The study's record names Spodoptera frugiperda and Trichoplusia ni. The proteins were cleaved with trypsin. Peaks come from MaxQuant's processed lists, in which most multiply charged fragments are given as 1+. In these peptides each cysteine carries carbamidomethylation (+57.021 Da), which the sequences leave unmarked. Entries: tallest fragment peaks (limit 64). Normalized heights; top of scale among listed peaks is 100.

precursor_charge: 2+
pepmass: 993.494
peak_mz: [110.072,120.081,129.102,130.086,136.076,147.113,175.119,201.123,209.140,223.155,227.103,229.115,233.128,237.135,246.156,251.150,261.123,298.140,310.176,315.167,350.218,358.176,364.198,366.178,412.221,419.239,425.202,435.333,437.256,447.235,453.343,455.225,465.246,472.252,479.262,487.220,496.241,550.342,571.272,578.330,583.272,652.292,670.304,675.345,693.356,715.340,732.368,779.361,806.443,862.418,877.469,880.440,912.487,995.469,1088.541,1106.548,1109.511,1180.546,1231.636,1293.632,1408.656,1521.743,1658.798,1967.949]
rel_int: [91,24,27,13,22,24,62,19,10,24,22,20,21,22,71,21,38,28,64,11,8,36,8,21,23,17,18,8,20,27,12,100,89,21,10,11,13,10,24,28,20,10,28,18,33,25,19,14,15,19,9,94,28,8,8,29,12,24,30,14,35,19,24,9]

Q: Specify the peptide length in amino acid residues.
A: Length: 18 residues.

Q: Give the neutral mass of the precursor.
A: It comes to 1984.973 Da, via (m/z − 1.00728) × 2.

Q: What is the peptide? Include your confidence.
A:
* EVVHIDIANDPLSSADYK (confidence 0.99)

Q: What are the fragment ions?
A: y1+ +K = 147.113, y2+ +Y = 310.176, y3+ +D = 425.202, y4+ +A = 496.241, y5+ +S = 583.272, y6+ +S = 670.304, y8+ +PL = 880.440, y9+ +D = 995.469, y10+ +N = 1109.511, y11+ +A = 1180.546, y12+ +I = 1293.632, y13+ +D = 1408.656, y14+ +I = 1521.743, y15+ +H = 1658.798, b2+ +EV = 229.115, b4+ +VH = 465.246, b5+ +I = 578.330, b6+ +D = 693.356, b7+ +I = 806.443, b10+ +AND = 1106.548, y1-H2O+ = 129.102, y1-NH3+ = 130.086, y6-H2O+ = 652.292, b4-H2O+ = 447.235, b6-H2O+ = 675.345, b10-H2O+ = 1088.541, a2+ = 201.123, int. VH-CO = 209.140, int. HI-CO = 223.155, int. VH = 237.135, int. HI = 251.150, int. VHI = 350.218, int. HID = 366.178, int. HIDI = 479.262, int. PLSSAD = 571.272, imm(H) = 110.072, imm(Y) = 136.076

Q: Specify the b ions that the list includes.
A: b2, b4, b5, b6, b7 and b10.

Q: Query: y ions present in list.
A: y1, y2, y3, y4, y5, y6, y8, y9, y10, y11, y12, y13, y14 and y15.

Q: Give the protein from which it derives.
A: Phosphatidylinositol transfer protein alpha isoform (LOC118274636, A0A9R0DTC3, Spodoptera frugiperda), residues 143 to 160; the same sequence is also encoded elsewhere (other genes: 1).

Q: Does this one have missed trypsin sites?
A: Zero.